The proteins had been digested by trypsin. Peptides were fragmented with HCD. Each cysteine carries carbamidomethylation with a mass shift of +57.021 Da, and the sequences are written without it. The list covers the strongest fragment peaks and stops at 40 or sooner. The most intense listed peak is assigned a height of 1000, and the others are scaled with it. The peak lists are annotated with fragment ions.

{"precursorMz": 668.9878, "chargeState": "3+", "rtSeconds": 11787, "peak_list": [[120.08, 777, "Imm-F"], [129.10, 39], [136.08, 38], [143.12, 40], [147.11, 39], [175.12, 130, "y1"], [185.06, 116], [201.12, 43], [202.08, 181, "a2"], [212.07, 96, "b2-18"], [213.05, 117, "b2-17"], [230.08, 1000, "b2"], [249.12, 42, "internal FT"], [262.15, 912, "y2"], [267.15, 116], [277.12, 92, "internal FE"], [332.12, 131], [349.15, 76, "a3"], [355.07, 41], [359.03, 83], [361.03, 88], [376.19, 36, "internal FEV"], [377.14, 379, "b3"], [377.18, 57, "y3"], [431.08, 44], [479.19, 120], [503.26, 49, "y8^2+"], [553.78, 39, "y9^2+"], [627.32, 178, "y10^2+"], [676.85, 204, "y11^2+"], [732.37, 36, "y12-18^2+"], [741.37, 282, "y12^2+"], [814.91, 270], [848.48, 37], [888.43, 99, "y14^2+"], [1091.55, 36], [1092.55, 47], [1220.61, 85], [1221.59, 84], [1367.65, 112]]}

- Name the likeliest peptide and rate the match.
  DNFFEVFTPVFERN(deam)SR
Confidence: confident, 99%

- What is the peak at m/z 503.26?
  Identity of m/z 503.26: y8^2+ - the last 8 residues (PVFERNSR), charge 2+.

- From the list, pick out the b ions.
  b2 and b3.